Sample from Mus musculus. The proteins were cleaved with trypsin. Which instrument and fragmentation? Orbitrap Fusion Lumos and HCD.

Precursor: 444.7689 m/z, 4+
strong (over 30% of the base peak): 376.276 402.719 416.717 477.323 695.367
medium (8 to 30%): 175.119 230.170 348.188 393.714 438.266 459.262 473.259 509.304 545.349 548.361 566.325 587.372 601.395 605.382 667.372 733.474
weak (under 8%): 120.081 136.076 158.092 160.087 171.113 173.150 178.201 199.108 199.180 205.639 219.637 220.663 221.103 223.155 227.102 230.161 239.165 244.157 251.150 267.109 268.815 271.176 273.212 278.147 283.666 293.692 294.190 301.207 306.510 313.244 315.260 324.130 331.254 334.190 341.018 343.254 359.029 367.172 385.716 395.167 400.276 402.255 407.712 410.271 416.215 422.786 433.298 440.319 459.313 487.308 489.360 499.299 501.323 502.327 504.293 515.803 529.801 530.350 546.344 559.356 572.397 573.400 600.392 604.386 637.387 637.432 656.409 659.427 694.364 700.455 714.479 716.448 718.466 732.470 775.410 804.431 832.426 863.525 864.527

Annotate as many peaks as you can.
171.113  internal LG
219.637  b_2++
223.155  internal HL-CO
230.161  y_2-H2O++
230.170  tag ion
239.165  y_2++
251.150  internal HL
267.109  internal EH
273.212  a_1
278.147  b_6+++
283.666  b_4++
294.190  y_4-H2O++
301.207  b_1
324.130  internal GEH
348.188  b_5++
376.276  y_1
395.167  internal HAGE
407.712  b_6-H2O++
410.271  a_2
416.717  b_6++
438.266  b_2
459.313  y_2-H2O
473.259  b_7++
477.323  y_2
509.304  b_3
529.801  b_8++
530.350  y_3-H2O
548.361  y_3
566.325  b_4
587.372  y_4-H2O
605.382  y_4
667.372  a_5
695.367  b_5
700.455  y_5-H2O
718.466  y_5
804.431  a_6
832.426  b_6

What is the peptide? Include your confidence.
(tmt)-AHAGEHLLLGATK(tmt) (0.99)

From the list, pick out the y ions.
y1, y2, y3, y4 and y5.

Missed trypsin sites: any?
The peptide contains none.

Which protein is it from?
Hepatocyte nuclear factor 4-alpha (Hnf4a, P49698), residues 222 to 234 (shared; other genes: 1).